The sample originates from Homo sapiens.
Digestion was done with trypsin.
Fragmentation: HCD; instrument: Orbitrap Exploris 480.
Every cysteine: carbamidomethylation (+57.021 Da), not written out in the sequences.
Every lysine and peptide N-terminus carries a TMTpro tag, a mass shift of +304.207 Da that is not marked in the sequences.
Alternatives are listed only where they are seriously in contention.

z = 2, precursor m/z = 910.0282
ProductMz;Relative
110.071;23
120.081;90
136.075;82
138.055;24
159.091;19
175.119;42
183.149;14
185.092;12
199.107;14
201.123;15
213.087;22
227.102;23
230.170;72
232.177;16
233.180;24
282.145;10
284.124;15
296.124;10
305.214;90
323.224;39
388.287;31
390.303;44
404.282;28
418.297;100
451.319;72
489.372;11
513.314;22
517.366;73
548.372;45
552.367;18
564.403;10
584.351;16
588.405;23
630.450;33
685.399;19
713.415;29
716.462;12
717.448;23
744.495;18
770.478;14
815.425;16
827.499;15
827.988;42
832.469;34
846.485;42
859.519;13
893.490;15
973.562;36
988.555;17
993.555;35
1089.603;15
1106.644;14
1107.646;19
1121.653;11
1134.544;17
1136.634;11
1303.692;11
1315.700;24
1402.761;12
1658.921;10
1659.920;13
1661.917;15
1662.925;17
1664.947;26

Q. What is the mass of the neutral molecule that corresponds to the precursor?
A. The expression (m/z − 1.00728) × 2 evaluates to 1818.042 Da.

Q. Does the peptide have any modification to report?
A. Yes, as follows: deamidation on N9.

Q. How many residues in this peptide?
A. Residue count: 10.

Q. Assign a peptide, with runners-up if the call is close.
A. IVAEEFLKN(deam)F (confidence 0.99)

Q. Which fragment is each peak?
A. 120.081 (imm(F)) | 305.214 (cleaved tag) | 390.303 (a1) | 418.297 (b1) | 489.372 (a2) | 517.366 (b2) | 588.405 (b3) | 713.415 (y3) | 717.448 (b4) | 827.499 (b9^2) | 846.485 (b5) | 973.562 (y5) | 993.555 (b6) | 1106.644 (b7)

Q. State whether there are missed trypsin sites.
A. 1 found, after K8.

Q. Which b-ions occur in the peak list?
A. b1, b2, b3, b4, b5, b6, b7 and b9.